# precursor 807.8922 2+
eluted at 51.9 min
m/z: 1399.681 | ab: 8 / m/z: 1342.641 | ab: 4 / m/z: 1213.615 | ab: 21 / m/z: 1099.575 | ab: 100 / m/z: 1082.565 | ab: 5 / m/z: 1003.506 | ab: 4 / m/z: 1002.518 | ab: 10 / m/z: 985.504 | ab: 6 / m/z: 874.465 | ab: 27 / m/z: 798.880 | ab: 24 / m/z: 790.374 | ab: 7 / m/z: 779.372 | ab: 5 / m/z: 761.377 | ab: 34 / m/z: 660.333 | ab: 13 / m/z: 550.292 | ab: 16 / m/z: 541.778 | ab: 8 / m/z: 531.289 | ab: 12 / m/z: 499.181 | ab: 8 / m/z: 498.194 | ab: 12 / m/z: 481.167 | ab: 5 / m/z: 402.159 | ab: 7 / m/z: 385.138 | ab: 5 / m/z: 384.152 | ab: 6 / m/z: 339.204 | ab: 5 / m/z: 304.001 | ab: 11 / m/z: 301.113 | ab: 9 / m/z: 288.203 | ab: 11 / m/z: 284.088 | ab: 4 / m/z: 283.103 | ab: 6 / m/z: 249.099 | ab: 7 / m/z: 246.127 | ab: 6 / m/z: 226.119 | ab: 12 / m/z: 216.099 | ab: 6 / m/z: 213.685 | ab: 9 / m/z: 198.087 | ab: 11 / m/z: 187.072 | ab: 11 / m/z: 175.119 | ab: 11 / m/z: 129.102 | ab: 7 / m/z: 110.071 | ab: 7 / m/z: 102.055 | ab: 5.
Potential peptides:
#1 QSGENPQLTENEIR	almost certain
Molecular formula: C65H107N21O27 | Theoretical neutral mass: 1613.7645 Da | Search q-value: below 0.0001 | Residues the ladder does not order: Q1-S2, N11-E12
Annotated peaks:
- y9, 1099.575
- y6, 761.377
- y7, 874.465
- p-H2O++, 798.880
- y10, 1213.615
- y9++, 550.292
- y5, 660.333
- PQ internal, 226.119
- b5-H2O, 498.194
- y4, 531.289
- GE internal, 187.072
- y2, 288.203
- y1, 175.119
- b2-H2O, 198.087
- y8, 1002.518
- GEN internal, 301.113
- y12, 1399.681
- y9-NH3++, 541.778
- b5-NH3, 499.181
- b4, 402.159
- b2, 216.099
- b4-H2O, 384.152
- GEN-H2O internal, 283.103
- y8-NH3, 985.504
- b4-NH3, 385.138
- imm. E, 102.055
- PQL internal, 339.204
- y11, 1342.641

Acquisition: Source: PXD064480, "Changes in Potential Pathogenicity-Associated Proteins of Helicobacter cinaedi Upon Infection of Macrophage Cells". The sample derives from Helicobacter cinaedi CCUG 18818 = ATCC BAA-847. Experimental condition: strain: ATCC BAA-847. For digestion, trypsin was used. The mass spectrometer was Q Exactive HF.